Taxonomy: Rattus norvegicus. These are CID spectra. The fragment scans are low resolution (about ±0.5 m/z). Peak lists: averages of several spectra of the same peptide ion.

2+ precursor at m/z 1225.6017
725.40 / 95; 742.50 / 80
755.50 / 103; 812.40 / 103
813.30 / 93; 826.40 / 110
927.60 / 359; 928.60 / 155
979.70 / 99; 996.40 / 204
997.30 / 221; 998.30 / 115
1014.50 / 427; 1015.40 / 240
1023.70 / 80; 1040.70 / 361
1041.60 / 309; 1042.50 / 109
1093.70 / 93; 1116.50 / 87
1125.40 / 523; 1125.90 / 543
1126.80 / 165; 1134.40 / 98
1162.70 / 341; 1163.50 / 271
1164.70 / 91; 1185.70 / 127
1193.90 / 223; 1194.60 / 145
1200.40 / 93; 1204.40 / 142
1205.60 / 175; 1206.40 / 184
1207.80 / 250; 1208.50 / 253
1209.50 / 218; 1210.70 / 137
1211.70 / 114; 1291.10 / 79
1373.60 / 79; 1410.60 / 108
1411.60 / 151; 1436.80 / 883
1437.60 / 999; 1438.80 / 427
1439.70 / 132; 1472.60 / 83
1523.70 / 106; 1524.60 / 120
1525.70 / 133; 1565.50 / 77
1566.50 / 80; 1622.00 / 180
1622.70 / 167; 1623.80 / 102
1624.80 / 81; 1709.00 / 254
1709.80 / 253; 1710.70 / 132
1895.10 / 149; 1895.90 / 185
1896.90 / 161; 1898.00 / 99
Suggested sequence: SNPAWWSGQPIWLTAM[Oxidation]YQGLK (90%)
Elemental formula: C115H164N28O30S
Theoretical neutral mass: 2449.1889 Da
Matched intensity: 36%
Protein: Ectonucleotide pyrophosphatase/phosphodiesterase family member 3 (Enpp3, P97675)
Residues: 246-266
Protein's organism: Rattus norvegicus
Residues the ladder does not order: S1-N2, P3-W5, G8-Q9, P10-W12, M16-K21
Fragment matches:
725.40 / 95 = b6-NH3; 742.50 / 80 = b6
755.50 / 103 = y6; 812.40 / 103 = b7-NH3
813.30 / 93 = ?; 826.40 / 110 = y7
927.60 / 359 = y8; 928.60 / 155 = y8 iso1
979.70 / 99 = ?; 996.40 / 204 = ?
997.30 / 221 = ?; 998.30 / 115 = ?
1014.50 / 427 = b9; 1015.40 / 240 = b9 iso1
1023.70 / 80 = y9-NH3; 1040.70 / 361 = y9
1041.60 / 309 = ?; 1042.50 / 109 = ?
1093.70 / 93 = ?; 1116.50 / 87 = ?
1125.40 / 523 = y19^2; 1125.90 / 543 = ?
1126.80 / 165 = ?; 1134.40 / 98 = ?
1162.70 / 341 = ?; 1163.50 / 271 = ?
1164.70 / 91 = ?; 1185.70 / 127 = ?
1193.90 / 223 = ?; 1194.60 / 145 = ?
1200.40 / 93 = ?; 1204.40 / 142 = ?
1205.60 / 175 = ?; 1206.40 / 184 = ?
1207.80 / 250 = ?; 1208.50 / 253 = ?
1209.50 / 218 = ?; 1210.70 / 137 = ?
1211.70 / 114 = ?; 1291.10 / 79 = ?
1373.60 / 79 = ?; 1410.60 / 108 = ?
1411.60 / 151 = ?; 1436.80 / 883 = y12
1437.60 / 999 = ?; 1438.80 / 427 = ?
1439.70 / 132 = ?; 1472.60 / 83 = ?
1523.70 / 106 = ?; 1524.60 / 120 = ?
1525.70 / 133 = ?; 1565.50 / 77 = ?
1566.50 / 80 = ?; 1622.00 / 180 = y14
1622.70 / 167 = ?; 1623.80 / 102 = ?
1624.80 / 81 = ?; 1709.00 / 254 = y15
1709.80 / 253 = y15 iso1; 1710.70 / 132 = ?
1895.10 / 149 = y16; 1895.90 / 185 = y16 iso1
1896.90 / 161 = ?; 1898.00 / 99 = ?